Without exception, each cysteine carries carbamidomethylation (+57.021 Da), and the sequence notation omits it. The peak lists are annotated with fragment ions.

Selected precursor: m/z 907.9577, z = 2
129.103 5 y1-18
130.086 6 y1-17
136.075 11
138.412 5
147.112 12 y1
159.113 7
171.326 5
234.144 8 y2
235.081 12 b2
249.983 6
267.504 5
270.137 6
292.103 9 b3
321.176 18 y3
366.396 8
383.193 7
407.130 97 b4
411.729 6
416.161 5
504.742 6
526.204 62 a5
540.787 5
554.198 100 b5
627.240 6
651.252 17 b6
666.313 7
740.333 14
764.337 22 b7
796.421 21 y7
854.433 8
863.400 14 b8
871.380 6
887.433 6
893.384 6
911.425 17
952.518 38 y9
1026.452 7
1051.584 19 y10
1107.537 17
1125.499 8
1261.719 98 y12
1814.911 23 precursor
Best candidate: HN[Ammonia-loss]GDFPIVGVNTFLSSK [75%]
Measured neutral mass: 1813.901 Da

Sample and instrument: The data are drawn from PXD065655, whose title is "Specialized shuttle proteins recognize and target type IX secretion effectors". The sample comes from Flavobacterium johnsoniae. The study asks which PorP/SprF-like shuttle proteins recognize Type B C-terminal domains (CTDs) of type IX secretion substrates in Flavobacterium johnsoniae. Strains producing sfGFP fused to various CTDs, or periplasmic sfGFP as a control, were cross-linked and anti-GFP pull-downs were analysed by label-free quantitative proteomics, with three biological replicates each injected three times. Experimental condition: strain: CJ1827 (streptomycin-resistant derivative of ATCC 17061); material: cell lysate; medium: Casitone Yeast Extract (CYE); extract: anti-GFP co-immunoprecipitation after DSSO cross-linking. Digest: trypsin. The peptides were measured on Q Exactive Plus. These are deconvoluted peaks, so an ion of higher charge, the precursor included, can appear at its 1+ m/z.